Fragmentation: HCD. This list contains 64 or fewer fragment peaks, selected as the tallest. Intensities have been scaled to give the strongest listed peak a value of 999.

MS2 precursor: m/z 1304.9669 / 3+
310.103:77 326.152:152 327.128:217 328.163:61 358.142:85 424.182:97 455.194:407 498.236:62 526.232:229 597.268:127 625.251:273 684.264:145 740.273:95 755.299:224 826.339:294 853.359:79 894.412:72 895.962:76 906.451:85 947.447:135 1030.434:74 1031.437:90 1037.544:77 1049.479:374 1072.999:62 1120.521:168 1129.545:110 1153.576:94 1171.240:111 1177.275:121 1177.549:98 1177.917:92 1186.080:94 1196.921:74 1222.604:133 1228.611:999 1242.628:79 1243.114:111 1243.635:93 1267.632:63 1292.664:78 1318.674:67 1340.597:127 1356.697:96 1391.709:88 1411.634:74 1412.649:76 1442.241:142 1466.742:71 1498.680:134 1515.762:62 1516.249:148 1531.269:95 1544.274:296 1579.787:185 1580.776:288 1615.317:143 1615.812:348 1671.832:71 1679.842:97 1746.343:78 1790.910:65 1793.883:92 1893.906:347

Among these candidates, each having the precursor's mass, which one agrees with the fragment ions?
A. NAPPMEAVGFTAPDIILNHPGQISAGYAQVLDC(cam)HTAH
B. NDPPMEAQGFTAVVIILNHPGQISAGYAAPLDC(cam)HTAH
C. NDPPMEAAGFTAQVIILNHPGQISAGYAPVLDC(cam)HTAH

NDPPMEAAGFTAQVIILNHPGQISAGYAPVLDC(cam)HTAH (C).

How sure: almost certain
Fragment assignments:
| m/z | ion |
|---|---|
| 328.163 | y3 |
| 625.251 | y5 |
| 740.273 | y6 |
| 853.359 | y7 |
| 1049.479 | y9 |
| 1120.521 | y10 |
| 1340.597 | y12 |
| 1411.634 | y13 |
| 1498.680 | y14 |
| 1893.906 | y18 |
| 947.447 | y18^2 |
| 1072.999 | y20^2 |
| 1129.545 | y21^2 |
| 1186.080 | y22^2 |
| 1242.628 | y23^2 |
| 1391.709 | y26^2 |
| 1442.241 | y27^2 |
| 1515.762 | y28^2 |
| 1544.274 | y29^2 |
| 1579.787 | y30^2 |
| 1615.317 | y31^2 |
| 1679.842 | y32^2 |
| 1793.883 | y34^2 |
| 1228.611 | y35^3 |
| 327.128 | b3 |
| 424.182 | b4 |
| 684.264 | b6 |
| 755.299 | b7 |
| 826.339 | b8 |
| 1030.434 | b10 |
| 310.103 | b3-NH3 |
| 1243.114 | b24-NH3^2 |
| 326.152 | int(PPM) |
| 358.142 | int(PME) |
| 455.194 | int(PPME) |
| 526.232 | int(PPMEA) |
| 597.268 | int(PPMEAA) |
| 1031.437 | b10 M+1 |
| 1412.649 | y13 M+1 |
| 1615.812 | y31^2 M+1 |